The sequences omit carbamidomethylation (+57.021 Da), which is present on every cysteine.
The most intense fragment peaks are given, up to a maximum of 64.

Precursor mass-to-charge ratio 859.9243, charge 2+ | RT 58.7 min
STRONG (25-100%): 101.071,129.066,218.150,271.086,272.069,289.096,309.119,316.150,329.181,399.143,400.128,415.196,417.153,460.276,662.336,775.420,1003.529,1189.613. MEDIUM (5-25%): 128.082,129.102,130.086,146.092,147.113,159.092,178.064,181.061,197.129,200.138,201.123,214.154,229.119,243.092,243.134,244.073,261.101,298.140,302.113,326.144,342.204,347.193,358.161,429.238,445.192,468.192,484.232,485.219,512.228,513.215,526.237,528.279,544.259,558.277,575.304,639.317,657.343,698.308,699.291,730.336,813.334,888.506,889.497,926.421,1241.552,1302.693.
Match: QCQLWDLLSDLEAK
Conf.: almost certain
PTMs: only the fixed ones
Formula: C75H119N19O25S
Monoisotopic mass: 1717.8345 Da
Explained intensity: 76%
Order taken from the database: Q1-C2
Peak labels: 101.07 (a1) | 129.10 (y1-H2O) | 130.09 (y1-NH3) | 147.11 (y1) | 159.09 (immonium W) | 200.14 (y2-H2O) | 201.12 (y2-NH3) | 218.15 (y2) | 229.12 (internal DL) | 243.13 (internal LE) | 261.10 (a2) | 271.09 (b2-H2O) | 272.07 (b2-NH3) | 289.10 (b2) | 298.14 (internal LSD-H2O) | 302.11 (internal WD) | 316.15 (internal LSD) | 329.18 (y3-H2O) | 342.20 (internal DLL) | 347.19 (y3) | 358.16 (internal DLE) | 399.14 (b3-H2O) | 400.13 (b3-NH3) | 415.20 (internal LWD) | 417.15 (b3) | 445.19 (internal SDLE) | 460.28 (y4) | 512.23 (b4-H2O) | 513.22 (b4-NH3) | 528.28 (internal LWDL) | 558.28 (y5-NH3) | 575.30 (y5) | 662.34 (y6) | 698.31 (b5-H2O) | 699.29 (b5-NH3) | 775.42 (y7) | 813.33 (b6-H2O) | 888.51 (y8) | 926.42 (b7-H2O) | 1003.53 (y9) | 1189.61 (y10) | 1241.55 (b10-H2O) | 1302.69 (y11)

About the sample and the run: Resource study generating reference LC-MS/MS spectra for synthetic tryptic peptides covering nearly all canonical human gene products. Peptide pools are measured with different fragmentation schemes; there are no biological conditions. The sample: run type: standard. Fragmented using HCD. Source: synthetic peptides.